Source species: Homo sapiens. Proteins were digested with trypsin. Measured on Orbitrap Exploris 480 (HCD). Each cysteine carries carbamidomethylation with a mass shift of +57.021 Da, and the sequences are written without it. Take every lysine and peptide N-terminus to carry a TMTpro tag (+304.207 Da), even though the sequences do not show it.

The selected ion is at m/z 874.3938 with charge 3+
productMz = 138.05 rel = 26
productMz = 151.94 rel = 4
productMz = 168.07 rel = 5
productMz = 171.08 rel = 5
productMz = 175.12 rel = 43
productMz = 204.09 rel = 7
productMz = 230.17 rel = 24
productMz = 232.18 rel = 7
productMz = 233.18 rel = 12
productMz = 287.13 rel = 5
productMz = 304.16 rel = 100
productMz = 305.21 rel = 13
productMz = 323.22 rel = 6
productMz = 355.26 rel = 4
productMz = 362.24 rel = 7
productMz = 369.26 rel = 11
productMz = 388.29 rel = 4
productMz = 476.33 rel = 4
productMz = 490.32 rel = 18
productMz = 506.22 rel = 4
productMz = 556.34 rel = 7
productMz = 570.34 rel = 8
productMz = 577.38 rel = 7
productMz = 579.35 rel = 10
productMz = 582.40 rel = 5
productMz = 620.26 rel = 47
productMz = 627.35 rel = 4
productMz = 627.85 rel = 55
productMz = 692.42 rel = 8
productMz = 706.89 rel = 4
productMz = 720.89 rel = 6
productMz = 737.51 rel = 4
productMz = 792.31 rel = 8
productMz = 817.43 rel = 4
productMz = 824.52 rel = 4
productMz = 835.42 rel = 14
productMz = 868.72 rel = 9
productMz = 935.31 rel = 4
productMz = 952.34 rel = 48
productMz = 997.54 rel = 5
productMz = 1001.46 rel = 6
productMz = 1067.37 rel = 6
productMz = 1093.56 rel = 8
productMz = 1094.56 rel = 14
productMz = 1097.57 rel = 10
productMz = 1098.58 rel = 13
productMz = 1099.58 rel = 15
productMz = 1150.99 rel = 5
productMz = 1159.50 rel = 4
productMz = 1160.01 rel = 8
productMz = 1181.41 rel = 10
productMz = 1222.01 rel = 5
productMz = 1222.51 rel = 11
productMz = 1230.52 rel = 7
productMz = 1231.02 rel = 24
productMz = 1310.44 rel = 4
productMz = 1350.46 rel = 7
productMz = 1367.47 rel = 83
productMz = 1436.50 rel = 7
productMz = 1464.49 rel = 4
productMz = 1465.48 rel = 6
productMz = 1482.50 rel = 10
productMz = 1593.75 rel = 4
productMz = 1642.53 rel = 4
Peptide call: KLECN[Deamidated]GENDCGDNSDER
Match confidence: secure
Also possible: none
PTMs: deamidation on N5 | Theoretical neutral mass: 2620.1627 Da | Error: -1.2 ppm | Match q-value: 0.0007 | Source protein: Complement component C6 (C6, P13671) | Position in protein: 155-171 | Measured neutral mass: 2620.160 Da | Order not shown by the fragments: L2-E3, G11-D12, S14-D15
Peak labels: y1 at 175.12, y2-NH3 at 287.13, y2 at 304.16, cleaved tag at 305.21, b1++ at 369.26, b3++ at 490.32, y4 at 506.22, b4++ at 570.34, y5 at 620.26, b5++ at 627.85, b7++ at 720.89, b1 at 737.51, y7 at 792.31, b9++ at 835.42, precursor-NH3+++ at 868.72, y8-NH3 at 935.31, y8 at 952.34, b12++ at 1001.46, y9 at 1067.37, b15-NH3++ at 1150.99, y10 at 1181.41, y11 at 1310.44, y12 at 1367.47, y13-H2O at 1464.49, y13-NH3 at 1465.48, y13 at 1482.50, y14 at 1642.53